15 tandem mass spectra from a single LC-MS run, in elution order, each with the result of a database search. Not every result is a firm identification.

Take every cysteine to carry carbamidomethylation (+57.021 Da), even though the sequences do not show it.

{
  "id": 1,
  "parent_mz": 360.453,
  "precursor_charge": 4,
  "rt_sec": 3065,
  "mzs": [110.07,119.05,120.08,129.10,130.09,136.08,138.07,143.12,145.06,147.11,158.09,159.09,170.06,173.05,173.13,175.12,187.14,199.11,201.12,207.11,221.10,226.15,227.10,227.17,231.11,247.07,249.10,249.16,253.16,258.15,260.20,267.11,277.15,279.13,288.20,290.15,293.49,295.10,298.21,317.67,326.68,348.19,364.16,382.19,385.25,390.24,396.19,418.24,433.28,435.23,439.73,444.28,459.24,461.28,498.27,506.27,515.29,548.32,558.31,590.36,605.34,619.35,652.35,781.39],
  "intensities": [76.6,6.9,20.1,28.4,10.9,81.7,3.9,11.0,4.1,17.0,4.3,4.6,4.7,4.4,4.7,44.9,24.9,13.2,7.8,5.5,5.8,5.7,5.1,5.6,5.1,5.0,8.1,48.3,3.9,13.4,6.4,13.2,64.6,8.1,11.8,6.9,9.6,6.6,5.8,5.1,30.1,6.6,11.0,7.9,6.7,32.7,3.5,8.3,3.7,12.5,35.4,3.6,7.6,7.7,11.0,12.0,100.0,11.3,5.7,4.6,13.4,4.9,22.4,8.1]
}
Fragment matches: 175.12 y1, 290.15 y2, 418.24 y3, 515.29 y4, 258.15 y4^2, 652.35 y5, 326.68 y5^2, 781.39 y6, 439.73 y7^2, 293.49 y7^3, 277.15 b2, 390.24 b3, 461.28 b4, 158.09 y1-NH3, 498.27 y4-NH3, 317.67 y5-H2O^2, 382.19 y6-H2O^2, 249.16 a2, 433.28 a4, 199.11 internal PE-CO, 226.15 internal PK, 227.10 internal PE, 227.17 internal LL, 249.10 internal EH-H2O, 267.11 internal EH, 364.16 internal PEH, 110.07 imm(H), 136.08 imm(Y)
Sequence: YLLAVPEHPKDR with an M+1 precursor
Est. probability: 0.99
Monoisotopic mass: 1436.7776 Da
Protein match: long-chain-fatty-acid--CoA ligase (MEDL_19201, A0A8S3R9D1)

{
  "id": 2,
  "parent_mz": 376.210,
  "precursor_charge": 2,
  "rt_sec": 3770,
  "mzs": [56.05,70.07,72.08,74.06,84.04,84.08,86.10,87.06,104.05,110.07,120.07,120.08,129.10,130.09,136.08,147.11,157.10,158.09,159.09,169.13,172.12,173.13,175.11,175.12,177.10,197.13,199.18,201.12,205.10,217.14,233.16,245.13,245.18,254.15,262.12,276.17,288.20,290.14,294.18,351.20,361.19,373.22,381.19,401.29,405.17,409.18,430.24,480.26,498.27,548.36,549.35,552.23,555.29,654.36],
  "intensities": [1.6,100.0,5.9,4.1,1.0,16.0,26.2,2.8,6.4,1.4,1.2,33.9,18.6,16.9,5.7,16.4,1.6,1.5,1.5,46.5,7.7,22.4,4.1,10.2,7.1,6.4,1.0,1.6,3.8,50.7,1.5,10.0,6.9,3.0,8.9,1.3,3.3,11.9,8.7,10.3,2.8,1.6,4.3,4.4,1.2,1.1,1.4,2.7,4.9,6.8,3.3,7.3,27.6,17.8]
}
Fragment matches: 147.11 y1, 294.18 y2, 351.20 y3, 498.27 y4, 555.29 y5, 654.36 y6, 197.13 b2, 254.15 b3, 129.10 y1-H2O, 130.09 y1-NH3, 276.17 y2-H2O, 480.26 y4-H2O, 169.13 a2, 157.10 internal VG, 177.10 internal GF-CO, 205.10 internal GF, 262.12 internal GFG, 361.19 internal VGFG, 409.18 internal GFGF, 70.07 imm(P), 72.08 imm(V), 84.08 imm(K-NH3), 120.08 imm(F)
Sequence: PVGFGFK
Est. probability: 0.99
Monoisotopic mass: 750.4065 Da
Protein match: BLNK (MEDL_15375, A0A8S3R6I0)

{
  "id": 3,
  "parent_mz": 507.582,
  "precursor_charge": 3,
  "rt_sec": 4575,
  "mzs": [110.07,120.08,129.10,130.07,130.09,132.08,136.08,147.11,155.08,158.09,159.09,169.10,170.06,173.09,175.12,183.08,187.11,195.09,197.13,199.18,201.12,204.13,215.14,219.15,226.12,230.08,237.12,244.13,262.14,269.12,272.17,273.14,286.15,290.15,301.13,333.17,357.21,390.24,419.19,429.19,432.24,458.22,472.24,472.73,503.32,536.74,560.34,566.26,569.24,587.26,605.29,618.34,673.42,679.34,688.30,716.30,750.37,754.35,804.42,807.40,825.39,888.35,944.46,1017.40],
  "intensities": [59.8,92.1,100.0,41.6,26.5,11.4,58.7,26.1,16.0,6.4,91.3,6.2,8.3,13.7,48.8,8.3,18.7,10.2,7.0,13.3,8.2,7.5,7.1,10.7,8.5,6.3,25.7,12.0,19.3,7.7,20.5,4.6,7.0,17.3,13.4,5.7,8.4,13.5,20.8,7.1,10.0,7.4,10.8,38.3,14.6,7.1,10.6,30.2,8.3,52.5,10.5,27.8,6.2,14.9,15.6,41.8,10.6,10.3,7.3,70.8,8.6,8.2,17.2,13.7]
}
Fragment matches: 147.11 y1, 262.14 y2, 390.24 y3, 503.32 y4, 618.34 y5, 804.42 y6, 286.15 b2, 472.24 b3, 587.26 b4, 716.30 b5, 1017.40 b7, 129.10 y1-H2O, 130.09 y1-NH3, 244.13 y2-H2O, 187.11 y3-NH3^2, 269.12 b2-NH3, 569.24 b4-H2O, 688.30 a5, 357.21 internal DLK, 159.09 imm(W)
Sequence: ERWDEWDLKDK with an M+1 precursor
Est. probability: 0.99
Monoisotopic mass: 1518.7103 Da

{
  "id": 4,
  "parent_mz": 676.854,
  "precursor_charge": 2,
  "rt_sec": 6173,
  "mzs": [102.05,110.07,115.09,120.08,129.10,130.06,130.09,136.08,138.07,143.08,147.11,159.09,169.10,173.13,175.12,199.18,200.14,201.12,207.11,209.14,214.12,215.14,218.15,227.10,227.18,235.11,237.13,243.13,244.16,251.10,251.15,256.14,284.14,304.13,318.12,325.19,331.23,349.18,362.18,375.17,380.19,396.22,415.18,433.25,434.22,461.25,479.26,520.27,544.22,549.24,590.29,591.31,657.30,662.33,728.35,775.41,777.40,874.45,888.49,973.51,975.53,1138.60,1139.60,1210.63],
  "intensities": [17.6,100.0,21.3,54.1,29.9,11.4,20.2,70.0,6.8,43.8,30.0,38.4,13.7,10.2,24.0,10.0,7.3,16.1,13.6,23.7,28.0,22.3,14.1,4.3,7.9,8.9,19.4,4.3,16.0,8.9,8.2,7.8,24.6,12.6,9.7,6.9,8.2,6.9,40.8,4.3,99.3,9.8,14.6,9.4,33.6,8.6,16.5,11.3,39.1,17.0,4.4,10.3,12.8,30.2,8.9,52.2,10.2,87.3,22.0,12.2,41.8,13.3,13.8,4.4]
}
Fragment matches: 175.12 y1, 434.22 y3, 549.24 y4, 662.33 y5, 775.41 y6, 888.49 y7, 975.53 y8, 143.08 b2, 214.12 b3, 318.12 y2-NH3, 479.26 y8-H2O^2, 115.09 a2, 136.08 imm(Y)
Sequence: AAAYSILLDVCR with an M+1 precursor
Est. probability: 0.99
Monoisotopic mass: 1350.6966 Da
Protein match: TROVE2 (MEDL_31790, A0A8S3SBJ0)

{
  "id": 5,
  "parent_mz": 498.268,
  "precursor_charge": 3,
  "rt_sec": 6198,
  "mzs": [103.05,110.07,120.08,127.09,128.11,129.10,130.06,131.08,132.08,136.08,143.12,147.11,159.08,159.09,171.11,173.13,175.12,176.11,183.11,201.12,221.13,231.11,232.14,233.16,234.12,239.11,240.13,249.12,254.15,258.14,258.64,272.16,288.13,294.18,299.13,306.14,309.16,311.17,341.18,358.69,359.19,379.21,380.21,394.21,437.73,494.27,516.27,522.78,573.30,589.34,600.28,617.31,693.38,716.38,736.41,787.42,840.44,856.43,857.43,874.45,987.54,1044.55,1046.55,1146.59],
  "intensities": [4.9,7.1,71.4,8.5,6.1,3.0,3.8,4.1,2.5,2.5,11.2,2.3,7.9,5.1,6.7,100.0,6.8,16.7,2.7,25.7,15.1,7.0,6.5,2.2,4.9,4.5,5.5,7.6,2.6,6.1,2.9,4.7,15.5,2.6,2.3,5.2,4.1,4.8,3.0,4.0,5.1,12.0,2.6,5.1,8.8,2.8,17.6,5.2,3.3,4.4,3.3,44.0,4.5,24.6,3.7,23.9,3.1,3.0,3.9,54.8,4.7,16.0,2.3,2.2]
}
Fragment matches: 175.12 y1, 232.14 y2, 379.21 y3, 516.27 y4, 258.64 y4^2, 617.31 y5, 309.16 y5^2, 716.38 y6, 358.69 y6^2, 787.42 y7, 394.21 y7^2, 874.45 y8, 437.73 y8^2, 987.54 y9, 494.27 y9^2, 1044.55 y10, 522.78 y10^2, 573.30 y11^2, 201.12 b2, 600.28 y5-NH3, 856.43 y8-H2O, 857.43 y8-NH3, 183.11 b2-H2O, 173.13 a2, 131.08 internal TG-CO, 143.12 internal GL-CO, 159.08 internal TG, 171.11 internal GL, 221.13 internal FT-CO, 231.11 internal FT-H2O, 239.11 internal TH, 240.13 internal GLS-H2O, 249.12 internal FT, 254.15 internal TGL-H2O, 258.14 internal GLS, 272.16 internal TGL, 288.13 internal FTG-H2O, 306.14 internal FTG, 359.19 internal TGLS, 110.07 imm(H), 120.08 imm(F)
Sequence: SLFTGLSAVTHFGR
Est. probability: 0.99
Monoisotopic mass: 1491.7834 Da
Protein match: DUOX (MEDL_49121, A0A8S3TS27)

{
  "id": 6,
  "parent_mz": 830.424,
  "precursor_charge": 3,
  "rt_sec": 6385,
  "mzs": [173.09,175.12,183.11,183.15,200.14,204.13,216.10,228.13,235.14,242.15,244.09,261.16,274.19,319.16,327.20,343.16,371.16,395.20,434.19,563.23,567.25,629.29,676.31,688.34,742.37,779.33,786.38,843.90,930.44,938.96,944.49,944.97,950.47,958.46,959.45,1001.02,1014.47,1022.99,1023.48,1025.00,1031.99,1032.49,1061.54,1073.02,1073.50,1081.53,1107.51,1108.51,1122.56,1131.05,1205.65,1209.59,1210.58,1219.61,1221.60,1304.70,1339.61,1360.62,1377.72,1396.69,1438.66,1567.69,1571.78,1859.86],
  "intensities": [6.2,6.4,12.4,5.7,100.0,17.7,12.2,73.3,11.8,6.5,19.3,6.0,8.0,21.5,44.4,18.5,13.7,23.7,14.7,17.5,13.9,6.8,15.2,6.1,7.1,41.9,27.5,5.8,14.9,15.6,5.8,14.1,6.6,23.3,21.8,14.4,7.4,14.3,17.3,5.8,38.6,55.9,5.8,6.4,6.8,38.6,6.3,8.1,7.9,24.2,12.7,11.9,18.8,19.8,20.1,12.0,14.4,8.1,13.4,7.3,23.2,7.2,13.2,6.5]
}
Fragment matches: 1122.56 y9, 1219.61 y10, 944.49 y16^2, 1001.02 y17^2, 173.09 b2, 938.96 b17^2, 395.20 y3-NH3, 371.16 b4-H2O
Sequence: TADTVLGFIVDHPLMHETVQHK with an M+1 precursor
Est. probability: 0.70

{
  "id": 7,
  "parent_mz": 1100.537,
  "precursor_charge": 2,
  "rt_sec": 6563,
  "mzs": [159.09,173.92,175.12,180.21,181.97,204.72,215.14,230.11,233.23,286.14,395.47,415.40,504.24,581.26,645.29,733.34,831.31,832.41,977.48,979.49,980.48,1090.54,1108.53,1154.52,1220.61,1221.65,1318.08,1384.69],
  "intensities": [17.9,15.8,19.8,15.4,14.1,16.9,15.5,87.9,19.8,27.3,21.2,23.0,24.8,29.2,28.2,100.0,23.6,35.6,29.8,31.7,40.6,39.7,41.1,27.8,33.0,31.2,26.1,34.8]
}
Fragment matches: 504.24 y4, 733.34 y6, 832.41 y7, 1220.61 y10, 230.11 b2
Sequence: TQLGEGETYLQFVTQQDNK with an M+1 precursor
Est. probability: 0.90
Monoisotopic mass: 2198.0491 Da

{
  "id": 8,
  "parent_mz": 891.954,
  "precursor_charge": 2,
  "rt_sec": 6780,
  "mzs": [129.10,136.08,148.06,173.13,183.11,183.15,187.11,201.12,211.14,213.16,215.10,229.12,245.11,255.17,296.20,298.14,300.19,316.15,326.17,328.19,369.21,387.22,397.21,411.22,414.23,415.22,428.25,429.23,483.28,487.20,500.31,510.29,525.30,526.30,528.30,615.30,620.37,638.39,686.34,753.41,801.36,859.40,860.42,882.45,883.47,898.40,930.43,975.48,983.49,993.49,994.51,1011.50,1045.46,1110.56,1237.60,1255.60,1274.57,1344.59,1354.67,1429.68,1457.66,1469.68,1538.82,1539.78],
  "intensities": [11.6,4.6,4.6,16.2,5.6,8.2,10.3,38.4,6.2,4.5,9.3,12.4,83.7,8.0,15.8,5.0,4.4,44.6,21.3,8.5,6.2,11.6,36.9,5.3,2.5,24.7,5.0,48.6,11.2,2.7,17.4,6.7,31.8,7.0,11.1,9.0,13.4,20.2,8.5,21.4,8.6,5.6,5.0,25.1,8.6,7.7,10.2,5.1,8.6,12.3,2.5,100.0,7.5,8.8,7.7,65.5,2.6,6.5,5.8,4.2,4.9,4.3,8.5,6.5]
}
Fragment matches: 148.06 y1, 245.11 y2, 859.40 y7, 930.43 y8, 1045.46 y9, 1255.60 y11, 1354.67 y12, 201.12 b2, 429.23 b4, 528.30 b5, 1237.60 y11-H2O, 183.11 b2-H2O, 296.20 b3-H2O, 411.22 b4-H2O, 510.29 b5-H2O, 173.13 a2, 500.31 a5, 298.14 internal SLD-H2O, 316.15 internal SLD, 326.17 internal PLD, 328.19 internal LDV, 397.21 internal PLDA, 415.22 internal SLDV, 428.25 internal LDAK, 487.20 internal IDEE, 525.30 internal PLDAK, 638.39 internal PLDAKI
Sequence: LSLDVPLDAKIDEEPE
Est. probability: 0.99
Monoisotopic mass: 1781.8935 Da
Protein match: HSP90B (MEDL_30224, A0A8S3SEB5)

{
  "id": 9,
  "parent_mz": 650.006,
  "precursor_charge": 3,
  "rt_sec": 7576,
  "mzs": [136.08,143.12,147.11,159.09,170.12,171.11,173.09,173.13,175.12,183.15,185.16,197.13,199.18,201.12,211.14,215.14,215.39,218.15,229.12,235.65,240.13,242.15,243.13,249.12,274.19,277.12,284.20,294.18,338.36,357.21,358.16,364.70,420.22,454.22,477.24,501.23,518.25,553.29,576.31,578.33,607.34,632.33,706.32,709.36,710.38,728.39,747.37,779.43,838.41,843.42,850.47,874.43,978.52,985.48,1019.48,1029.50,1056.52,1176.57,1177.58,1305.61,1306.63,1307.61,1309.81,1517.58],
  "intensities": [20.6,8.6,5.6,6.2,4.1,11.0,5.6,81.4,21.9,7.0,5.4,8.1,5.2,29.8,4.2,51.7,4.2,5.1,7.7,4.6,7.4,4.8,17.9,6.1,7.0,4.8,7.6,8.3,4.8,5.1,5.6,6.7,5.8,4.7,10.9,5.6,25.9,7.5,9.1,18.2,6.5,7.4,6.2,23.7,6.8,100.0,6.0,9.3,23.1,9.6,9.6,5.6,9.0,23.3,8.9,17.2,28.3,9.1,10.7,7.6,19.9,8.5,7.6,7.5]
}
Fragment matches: 175.12 y1, 274.19 y2, 518.25 y4, 728.39 y6, 364.70 y6^2, 843.42 y7, 1029.50 y8, 1176.57 y9, 1305.61 y10, 201.12 b2, 501.23 y4-NH3, 710.38 y6-H2O, 173.13 a2, 357.21 internal VKE, 159.09 imm(W), 1177.58 y9 isotope
Sequence: TVVDVKEFWDPIDEVR with an M+1 precursor
Est. probability: 0.90
Monoisotopic mass: 1945.9785 Da
Protein match: LolA-like domain-containing protein (MEDL_39701, A0A8S3T7C5)

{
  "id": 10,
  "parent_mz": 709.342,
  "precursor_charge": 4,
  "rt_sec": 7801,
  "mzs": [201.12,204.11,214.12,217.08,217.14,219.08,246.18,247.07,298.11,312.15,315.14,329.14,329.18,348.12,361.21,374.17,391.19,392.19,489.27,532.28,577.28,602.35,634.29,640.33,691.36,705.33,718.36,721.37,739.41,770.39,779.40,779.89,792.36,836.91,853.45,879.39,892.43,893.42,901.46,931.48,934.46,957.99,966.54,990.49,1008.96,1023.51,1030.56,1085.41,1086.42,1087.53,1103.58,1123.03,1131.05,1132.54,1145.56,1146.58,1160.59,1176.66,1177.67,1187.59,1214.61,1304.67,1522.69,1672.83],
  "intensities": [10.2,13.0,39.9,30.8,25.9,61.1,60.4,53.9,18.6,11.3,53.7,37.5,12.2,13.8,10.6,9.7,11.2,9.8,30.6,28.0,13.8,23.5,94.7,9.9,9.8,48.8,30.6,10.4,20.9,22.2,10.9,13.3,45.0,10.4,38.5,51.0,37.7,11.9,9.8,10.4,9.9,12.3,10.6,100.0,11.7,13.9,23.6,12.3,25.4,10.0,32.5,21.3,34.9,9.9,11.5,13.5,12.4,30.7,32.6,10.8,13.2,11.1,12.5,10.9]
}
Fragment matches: 246.18 y2, 361.21 y3, 489.27 y4, 602.35 y5, 739.41 y6, 853.45 y7, 966.54 y8, 1176.66 y10, 779.40 y13^2, 1672.83 y14, 836.91 y14^2, 1087.53 y18^2, 1131.05 y19^2, 1187.59 y20^2, 214.12 b2, 329.14 b3, 770.39 y13-H2O^2, 892.43 y15-NH3^2, 348.12 internal SEM, 374.17 internal EMI, 779.89 y13^2 isotope
Sequence: NVDMLSEMIQDHDEPILNHLQDVK with an M+1 precursor
Est. probability: 0.98
Monoisotopic mass: 2832.3422 Da
Protein match: NAP1L1 (MEDL_5331, A0A8S3Q040)

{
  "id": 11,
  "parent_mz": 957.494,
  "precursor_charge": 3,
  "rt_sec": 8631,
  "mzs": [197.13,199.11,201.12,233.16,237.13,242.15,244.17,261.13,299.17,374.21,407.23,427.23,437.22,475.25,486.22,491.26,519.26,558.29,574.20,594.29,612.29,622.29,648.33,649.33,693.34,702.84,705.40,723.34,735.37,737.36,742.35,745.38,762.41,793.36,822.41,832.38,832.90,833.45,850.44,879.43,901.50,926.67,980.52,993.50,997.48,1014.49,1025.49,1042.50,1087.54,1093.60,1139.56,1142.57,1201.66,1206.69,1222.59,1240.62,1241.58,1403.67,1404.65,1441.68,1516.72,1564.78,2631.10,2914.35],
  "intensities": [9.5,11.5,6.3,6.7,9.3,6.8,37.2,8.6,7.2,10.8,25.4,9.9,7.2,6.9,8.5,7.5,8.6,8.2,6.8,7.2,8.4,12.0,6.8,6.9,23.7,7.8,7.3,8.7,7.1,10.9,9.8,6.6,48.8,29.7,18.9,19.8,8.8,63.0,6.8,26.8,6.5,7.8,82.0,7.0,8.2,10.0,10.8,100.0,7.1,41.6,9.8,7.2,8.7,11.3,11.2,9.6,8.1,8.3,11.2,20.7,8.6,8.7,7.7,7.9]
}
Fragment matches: 244.17 y2, 407.23 y3, 705.40 y6, 762.41 y7, 833.45 y8, 980.52 y9, 1093.60 y10, 1206.69 y11, 237.13 b2, 822.41 b7, 879.43 b8, 1042.50 b9, 1139.56 b10, 1240.62 b11, 1403.67 b12, 1516.72 b13, 832.38 b14^2, 745.38 y7-NH3, 1222.59 b11-H2O, 612.29 b11-NH3^2, 199.11 internal PT, 242.15 internal LQ, 261.13 internal LM(ox), 299.17 internal GLQ, 374.21 internal LM(ox)L, 475.25 internal PTYL, 622.29 internal PTYLM(ox), 735.37 internal PTYLM(ox)L
Sequence: VHQNTLEGYPTYLM(ox)LLFAGGLQYPK with an M+1 precursor
Est. probability: 0.99
Monoisotopic mass: 2868.4520 Da
Protein match: Glutathione S-transferase 3, mitochondrial (MEDL_67844, A0A8S3VIE3)

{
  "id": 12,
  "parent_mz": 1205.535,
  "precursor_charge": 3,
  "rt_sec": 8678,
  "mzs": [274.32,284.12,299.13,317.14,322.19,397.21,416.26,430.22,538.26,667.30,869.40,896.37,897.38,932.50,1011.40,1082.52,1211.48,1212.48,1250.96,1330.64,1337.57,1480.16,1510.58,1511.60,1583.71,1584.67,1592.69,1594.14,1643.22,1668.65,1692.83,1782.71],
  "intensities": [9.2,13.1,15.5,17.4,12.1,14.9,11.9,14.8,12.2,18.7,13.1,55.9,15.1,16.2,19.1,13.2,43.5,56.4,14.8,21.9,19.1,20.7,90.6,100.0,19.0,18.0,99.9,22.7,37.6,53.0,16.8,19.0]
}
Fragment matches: 322.19 y2, 538.26 y4, 667.30 y5, 896.37 y7, 1011.40 y8, 1211.48 y10, 1510.58 y13, 1668.65 y15, 1337.57 y23^2, 430.22 b5, 284.12 internal PEG, 397.21 internal PEGL, 1212.48 y10 isotope
Sequence: SGAITPEGLIEDDFEKELGTPSDAEDNDESEFR with an M+2 precursor
Est. probability: 0.80
Also possible: SGATIPEGLIEDDFEKELGTPSDAEDNDESEFR with an M+2 precursor (confidence 0.05)
Two adjacent residues could be the other way round.

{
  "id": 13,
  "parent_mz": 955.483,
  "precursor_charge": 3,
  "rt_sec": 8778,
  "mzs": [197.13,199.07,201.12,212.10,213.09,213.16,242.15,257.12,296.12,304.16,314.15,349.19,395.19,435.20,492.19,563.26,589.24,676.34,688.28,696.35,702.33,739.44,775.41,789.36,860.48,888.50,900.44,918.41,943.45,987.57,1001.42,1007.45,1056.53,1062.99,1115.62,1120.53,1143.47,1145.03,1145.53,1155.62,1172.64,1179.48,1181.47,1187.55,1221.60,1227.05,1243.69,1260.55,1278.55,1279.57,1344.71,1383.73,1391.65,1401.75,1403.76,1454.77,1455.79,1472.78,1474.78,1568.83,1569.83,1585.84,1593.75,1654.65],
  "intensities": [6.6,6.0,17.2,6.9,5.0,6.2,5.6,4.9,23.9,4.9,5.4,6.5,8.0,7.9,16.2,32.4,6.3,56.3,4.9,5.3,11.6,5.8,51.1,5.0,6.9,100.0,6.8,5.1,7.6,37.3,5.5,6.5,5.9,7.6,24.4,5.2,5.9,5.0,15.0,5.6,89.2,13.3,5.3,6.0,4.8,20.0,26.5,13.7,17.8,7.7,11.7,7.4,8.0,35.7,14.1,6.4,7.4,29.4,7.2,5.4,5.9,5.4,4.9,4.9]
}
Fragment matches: 304.16 y2, 435.20 y3, 563.26 y4, 676.34 y5, 775.41 y6, 888.50 y7, 987.57 y8, 1115.62 y9, 1172.64 y10, 1243.69 y11, 1344.71 y12, 1401.75 y13, 1472.78 y14, 201.12 b2, 492.19 b4, 589.24 b5, 702.33 b6, 789.36 b7, 918.41 b8, 1179.48 b10, 1278.55 b11, 1391.65 b12, 1155.62 y10-NH3, 1383.73 y13-H2O, 1454.77 y14-H2O, 1568.83 y15-NH3, 314.15 b3-H2O, 1001.42 b9-H2O, 1260.55 b11-H2O, 213.16 internal VI, 242.15 internal LQ, 257.12 internal AGQ, 1455.79 y14-H2O isotope, 1569.83 y15-NH3 isotope
Sequence: ISMCPLSETCVIAGTAGQVLVLQMER with an M+1 precursor
Est. probability: 0.99
Monoisotopic mass: 2862.4112 Da

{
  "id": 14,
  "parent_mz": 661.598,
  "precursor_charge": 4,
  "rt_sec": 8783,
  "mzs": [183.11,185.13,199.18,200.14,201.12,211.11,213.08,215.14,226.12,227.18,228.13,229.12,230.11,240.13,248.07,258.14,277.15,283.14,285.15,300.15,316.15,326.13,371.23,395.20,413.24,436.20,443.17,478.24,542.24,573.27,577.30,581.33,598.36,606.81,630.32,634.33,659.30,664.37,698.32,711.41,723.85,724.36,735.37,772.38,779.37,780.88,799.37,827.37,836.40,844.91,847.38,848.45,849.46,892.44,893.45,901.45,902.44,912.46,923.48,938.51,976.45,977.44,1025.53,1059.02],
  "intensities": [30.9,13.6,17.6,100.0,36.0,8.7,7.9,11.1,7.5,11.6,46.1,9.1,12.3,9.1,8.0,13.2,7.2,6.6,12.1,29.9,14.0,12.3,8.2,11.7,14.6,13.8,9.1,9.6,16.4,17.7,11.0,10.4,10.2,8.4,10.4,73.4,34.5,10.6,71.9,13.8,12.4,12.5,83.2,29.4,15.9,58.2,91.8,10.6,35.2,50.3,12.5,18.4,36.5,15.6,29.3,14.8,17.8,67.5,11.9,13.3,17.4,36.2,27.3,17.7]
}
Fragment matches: 573.27 y9^2, 723.85 y12^2, 780.88 y13^2, 844.91 y14^2, 901.45 y15^2, 1059.02 y18^2, 185.13 b2, 300.15 b3, 413.24 b4, 772.38 y13-NH3^2, 836.40 y14-NH3^2, 892.44 y15-H2O^2, 316.15 internal LSD
Sequence: AIDILSDILQNSTLGEQEIERER with an M+1 precursor
Est. probability: 0.90
Monoisotopic mass: 2641.3559 Da

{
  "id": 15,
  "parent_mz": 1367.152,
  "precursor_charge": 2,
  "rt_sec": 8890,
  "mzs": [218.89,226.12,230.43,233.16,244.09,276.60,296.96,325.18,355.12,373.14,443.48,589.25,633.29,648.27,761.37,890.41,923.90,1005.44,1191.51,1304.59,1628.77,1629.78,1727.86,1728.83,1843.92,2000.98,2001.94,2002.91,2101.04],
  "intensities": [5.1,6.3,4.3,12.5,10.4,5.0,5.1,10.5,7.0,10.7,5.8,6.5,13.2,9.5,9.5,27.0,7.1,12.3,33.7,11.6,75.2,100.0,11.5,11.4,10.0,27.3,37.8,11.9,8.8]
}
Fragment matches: 648.27 y5, 761.37 y6, 890.41 y7, 1191.51 y9, 1304.59 y10, 1628.77 y13, 633.29 b5, 1005.44 b9, 1727.86 b15, 233.16 a2, 226.12 internal PQ, 244.09 internal DQ, 325.18 internal VPQ, 355.12 internal EDQ-H2O, 373.14 internal EDQ, 1629.78 y13 isotope
Sequence: FLEDQVGTDVPQVIWDELDEQEK with an M+1 precursor
Est. probability: 0.85
Also possible: FLEDQVGTDVPQ(deam)VIWDELDEQEK (confidence 0.05)
Deamidation and a 13C precursor both add about 1 Da.
Monoisotopic mass: 2731.2865 Da
Protein match: phosphoenolpyruvate carboxykinase (GTP) (MEDL_62370, A0A8S3UYT5)

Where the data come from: Organism: Mytilus edulis. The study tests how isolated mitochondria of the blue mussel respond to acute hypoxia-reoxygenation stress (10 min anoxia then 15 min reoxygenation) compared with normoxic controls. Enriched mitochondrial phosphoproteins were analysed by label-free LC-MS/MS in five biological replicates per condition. Experimental condition: material: digestive gland mitochondria; extract: phosphoprotein enrichment; treatment: hypoxia-reoxygenation (10 min anoxia, 15 min reoxygenation). Enzyme: trypsin. Instrument: Q Exactive.